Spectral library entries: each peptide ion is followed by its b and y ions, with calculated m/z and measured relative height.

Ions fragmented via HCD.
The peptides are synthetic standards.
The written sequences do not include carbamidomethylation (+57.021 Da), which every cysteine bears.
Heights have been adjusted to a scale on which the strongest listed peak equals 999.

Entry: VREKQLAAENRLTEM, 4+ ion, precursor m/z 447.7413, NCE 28
<pre>
mz 150.058 intens 949 y(1)
mz 377.732 intens 435 b(6)++
mz 413.251 intens 284 b(7)++
mz 432.577 intens 566 b(11)+++
mz 448.769 intens 186 b(8)++
mz 470.272 intens 288 b(12)+++
mz 503.955 intens 833 b(13)+++
mz 513.291 intens 378 b(9)++
mz 546.969 intens 999 b(14)+++
mz 570.312 intens 159 b(10)++
mz 641.373 intens 131 b(5)
mz 648.363 intens 165 b(11)++
mz 704.905 intens 124 b(12)++
mz 755.428 intens 376 b(13)++
</pre>

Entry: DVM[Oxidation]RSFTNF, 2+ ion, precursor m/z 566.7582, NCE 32
<pre>
mz 166.086 intens 999 y(1)
mz 215.103 intens 398 b(2)
mz 280.129 intens 428 y(2)
mz 303.139 intens 46 b(5)++
mz 362.138 intens 72 b(3)
mz 381.177 intens 78 y(3)
mz 386.193 intens 40 y(6)++
mz 427.197 intens 153 b(7)++
mz 484.219 intens 55 b(8)++
mz 518.239 intens 244 b(4)
mz 605.271 intens 301 b(5)
mz 752.340 intens 792 b(6)
mz 771.378 intens 419 y(6)
mz 853.387 intens 915 b(7)
mz 918.414 intens 344 y(7)
mz 967.430 intens 702 b(8)
</pre>

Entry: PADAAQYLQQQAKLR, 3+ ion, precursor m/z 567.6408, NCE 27
<pre>
mz 169.097 intens 219 b(2)
mz 175.119 intens 62 y(1)
mz 244.171 intens 6 y(4)++
mz 284.124 intens 197 b(3)
mz 288.203 intens 51 y(2)
mz 308.200 intens 7 y(5)++
mz 355.161 intens 115 b(4)
mz 372.230 intens 20 y(6)++
mz 416.298 intens 52 y(3)
mz 426.198 intens 76 b(5)
mz 436.259 intens 43 y(7)++
mz 487.335 intens 96 y(4)
mz 492.801 intens 82 y(8)++
mz 554.257 intens 180 b(6)
mz 574.333 intens 170 y(9)++
mz 615.394 intens 126 y(5)
mz 638.362 intens 174 y(10)++
mz 673.881 intens 402 y(11)++
mz 709.399 intens 289 y(12)++
mz 717.320 intens 179 b(7)
mz 743.452 intens 206 y(6)
mz 763.902 intens 6 b(14)++
mz 766.913 intens 999 y(13)++
mz 802.431 intens 756 y(14)++
mz 830.404 intens 51 b(8)
mz 871.511 intens 216 y(7)
mz 958.463 intens 30 b(9)
mz 984.595 intens 88 y(8)
mz 1086.521 intens 10 b(10)
mz 1147.658 intens 61 y(9)
mz 1275.717 intens 12 y(10)
mz 1285.617 intens 7 b(12)
</pre>

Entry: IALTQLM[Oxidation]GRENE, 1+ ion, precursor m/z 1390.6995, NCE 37
<pre>
mz 185.128 intens 999 b(2)
mz 298.213 intens 685 b(3)
mz 399.260 intens 370 b(4)
mz 527.319 intens 587 b(5)
mz 547.247 intens 359 y(4)
mz 604.269 intens 922 y(5)
</pre>

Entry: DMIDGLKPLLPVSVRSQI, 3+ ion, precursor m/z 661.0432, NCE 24
<pre>
mz 132.102 intens 30 y(1)
mz 247.075 intens 109 b(2)
mz 347.193 intens 6 y(3)
mz 360.159 intens 36 b(3)
mz 435.723 intens 13 b(8)++
mz 443.261 intens 999 y(8)++
mz 475.186 intens 19 b(4)
mz 492.265 intens 10 b(9)++
mz 499.803 intens 37 y(9)++
mz 503.294 intens 22 y(4)
mz 532.207 intens 21 b(5)
mz 548.807 intens 42 b(10)++
mz 597.334 intens 53 b(11)++
mz 602.362 intens 43 y(5)
mz 604.872 intens 8 y(11)++
mz 645.291 intens 66 b(6)
mz 646.868 intens 7 b(12)++
mz 668.919 intens 36 y(12)++
mz 689.394 intens 271 y(6)
mz 753.972 intens 41 y(14)++
mz 773.386 intens 10 b(7)
mz 788.462 intens 86 y(7)
mz 811.485 intens 193 y(15)++
mz 817.969 intens 13 b(15)++
mz 861.485 intens 6 b(16)++
mz 868.027 intens 122 y(16)++
mz 870.439 intens 6 b(8)
mz 885.515 intens 368 y(8)
mz 925.514 intens 55 b(17)++
mz 983.523 intens 111 b(9)
mz 1096.607 intens 291 b(10)
mz 1208.736 intens 11 y(11)
</pre>

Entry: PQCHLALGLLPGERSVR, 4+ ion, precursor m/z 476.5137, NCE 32
<pre>
mz 175.119 intens 226 y(1)
mz 226.119 intens 60 b(2)
mz 262.108 intens 150 b(4)++
mz 274.187 intens 49 y(2)
mz 318.650 intens 343 b(5)++
mz 354.168 intens 307 b(6)++
mz 400.722 intens 250 y(7)++
mz 439.221 intens 78 b(8)++
mz 457.264 intens 128 y(8)++
mz 513.806 intens 154 y(9)++
mz 523.208 intens 426 b(4)
mz 542.317 intens 999 y(10)++
mz 559.979 intens 80 y(15)+++
mz 598.859 intens 819 y(11)++
mz 602.665 intens 66 y(16)+++
mz 634.378 intens 576 y(12)++
mz 690.920 intens 148 y(13)++
mz 707.329 intens 141 b(6)
mz 839.464 intens 53 y(15)++
mz 877.435 intens 59 b(8)
</pre>

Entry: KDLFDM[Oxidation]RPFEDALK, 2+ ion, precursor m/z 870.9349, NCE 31
<pre>
mz 147.113 intens 851 y(1)
mz 244.129 intens 326 b(2)
mz 260.197 intens 566 y(2)
mz 331.234 intens 731 y(3)
mz 357.213 intens 224 b(3)
mz 446.261 intens 285 y(4)
mz 619.298 intens 710 y(10)++
mz 619.309 intens 710 b(5)
mz 705.822 intens 505 b(11)++
mz 741.340 intens 819 b(12)++
mz 749.374 intens 999 y(12)++
mz 797.882 intens 795 b(13)++
mz 806.887 intens 892 y(13)++
mz 819.425 intens 357 y(7)
mz 1122.561 intens 478 y(9)
</pre>

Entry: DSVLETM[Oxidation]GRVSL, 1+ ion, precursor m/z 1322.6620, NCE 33
<pre>
mz 203.066 intens 127 b(2)
mz 302.135 intens 441 b(3)
mz 415.219 intens 350 b(4)
mz 474.303 intens 186 y(4)
mz 531.325 intens 641 y(5)
mz 544.261 intens 387 b(5)
mz 645.309 intens 275 b(6)
mz 779.408 intens 414 y(7)
mz 849.366 intens 305 b(8)
mz 1005.467 intens 195 b(9)
mz 1207.635 intens 999 y(11)
</pre>

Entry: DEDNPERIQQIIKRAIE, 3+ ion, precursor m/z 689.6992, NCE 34
<pre>
mz 148.060 intens 55 y(1)
mz 245.077 intens 382 b(2)
mz 261.145 intens 12 y(2)
mz 308.692 intens 8 y(5)++
mz 360.104 intens 214 b(3)
mz 365.235 intens 36 y(6)++
mz 421.777 intens 29 y(7)++
mz 428.675 intens 49 b(7)++
mz 474.147 intens 53 b(4)
mz 485.217 intens 12 b(8)++
mz 485.806 intens 15 y(8)++
mz 488.283 intens 59 y(4)
mz 549.247 intens 19 b(9)++
mz 549.835 intens 10 y(9)++
mz 606.377 intens 13 y(10)++
mz 613.276 intens 43 b(10)++
mz 616.378 intens 182 y(5)
mz 684.428 intens 71 y(11)++
mz 729.462 intens 304 y(6)
mz 748.949 intens 69 y(12)++
mz 797.475 intens 999 y(13)++
mz 842.546 intens 150 y(7)
mz 854.497 intens 316 y(14)++
mz 856.343 intens 49 b(7)
mz 868.458 intens 12 b(14)++
mz 912.010 intens 362 y(15)++
mz 960.518 intens 15 b(16)++
mz 969.427 intens 36 b(8)
mz 970.604 intens 97 y(8)
mz 976.532 intens 10 y(16)++
mz 1097.486 intens 43 b(9)
mz 1211.747 intens 17 y(10)
mz 1225.544 intens 30 b(10)
mz 1338.628 intens 6 b(11)
</pre>

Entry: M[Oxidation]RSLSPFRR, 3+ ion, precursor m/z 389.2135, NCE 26
<pre>
mz 166.114 intens 31 y(2)++
mz 175.119 intens 869 y(1)
mz 196.092 intens 19 b(3)++
mz 239.648 intens 17 y(3)++
mz 252.634 intens 35 b(4)++
mz 288.174 intens 736 y(4)++
mz 296.150 intens 290 b(5)++
mz 304.144 intens 32 b(2)
mz 331.220 intens 80 y(2)
mz 331.690 intens 255 y(5)++
mz 344.676 intens 15 b(6)++
mz 388.232 intens 208 y(6)++
mz 391.176 intens 141 b(3)
mz 431.748 intens 999 y(7)++
mz 478.288 intens 102 y(3)
mz 496.261 intens 279 b(8)++
mz 504.260 intens 418 b(4)
mz 575.341 intens 205 y(4)
mz 591.292 intens 410 b(5)
mz 662.373 intens 25 y(5)
mz 835.413 intens 26 b(7)
</pre>

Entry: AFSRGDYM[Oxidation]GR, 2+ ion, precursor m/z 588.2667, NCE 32
<pre>
mz 175.119 intens 310 y(1)
mz 219.113 intens 205 b(2)
mz 232.140 intens 108 y(2)
mz 306.145 intens 28 b(3)
mz 462.246 intens 125 b(4)
mz 542.239 intens 345 y(4)
mz 634.294 intens 999 b(6)
mz 714.288 intens 157 y(6)
mz 797.358 intens 142 b(7)
mz 944.393 intens 78 b(8)
mz 1001.415 intens 57 b(9)
</pre>

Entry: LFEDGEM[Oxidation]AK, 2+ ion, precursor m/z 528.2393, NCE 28
<pre>
mz 147.113 intens 18 y(1)
mz 218.150 intens 24 y(2)
mz 261.160 intens 472 b(2)
mz 276.128 intens 4 y(5)++
mz 333.642 intens 1 y(6)++
mz 365.185 intens 49 y(3)
mz 390.202 intens 43 b(3)
mz 398.163 intens 9 y(7)++
mz 471.697 intens 133 y(8)++
mz 494.228 intens 16 y(4)
mz 505.229 intens 27 b(4)
mz 551.249 intens 177 y(5)
mz 562.251 intens 1 b(5)
mz 666.276 intens 353 y(6)
mz 691.293 intens 1 b(6)
mz 795.319 intens 999 y(7)
mz 838.329 intens 1 b(7)
mz 909.366 intens 1 b(8)
mz 942.387 intens 263 y(8)
</pre>

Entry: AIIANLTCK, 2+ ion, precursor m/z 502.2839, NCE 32
<pre>
mz 147.113 intens 42 y(1)
mz 185.128 intens 736 b(2)
mz 298.213 intens 157 b(3)
mz 307.143 intens 298 y(2)
mz 318.163 intens 5 y(5)++
mz 353.681 intens 4 y(6)++
mz 369.250 intens 25 b(4)
mz 408.191 intens 330 y(3)
mz 410.223 intens 66 y(7)++
mz 466.765 intens 4 y(8)++
mz 483.293 intens 8 b(5)
mz 521.275 intens 140 y(4)
mz 596.377 intens 6 b(6)
mz 635.318 intens 471 y(5)
mz 706.355 intens 927 y(6)
mz 819.439 intens 999 y(7)
mz 932.523 intens 10 y(8)
</pre>

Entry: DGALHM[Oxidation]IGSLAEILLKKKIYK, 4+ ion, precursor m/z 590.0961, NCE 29
<pre>
mz 147.113 intens 347 y(1)
mz 173.056 intens 284 b(2)
mz 244.093 intens 203 b(3)
mz 310.176 intens 75 y(2)
mz 321.139 intens 118 b(6)++
mz 406.192 intens 87 b(8)++
mz 449.631 intens 83 y(11)+++
mz 449.708 intens 137 b(9)++
mz 487.325 intens 55 y(12)+++
mz 494.236 intens 115 b(5)
mz 516.336 intens 71 y(13)+++
mz 517.360 intens 102 y(8)++
mz 535.343 intens 86 y(14)+++
mz 573.902 intens 203 y(9)++
mz 638.424 intens 376 y(10)++
mz 641.271 intens 175 b(6)
mz 667.736 intens 234 y(17)+++
mz 673.942 intens 999 y(11)++
mz 705.430 intens 568 y(18)+++
mz 729.110 intens 710 y(19)+++
mz 730.484 intens 302 y(12)++
mz 748.117 intens 580 y(20)+++
mz 754.355 intens 135 b(7)
mz 774.000 intens 612 y(13)++
mz 802.511 intens 762 y(14)++
mz 859.053 intens 140 y(15)++
mz 932.571 intens 117 y(16)++
</pre>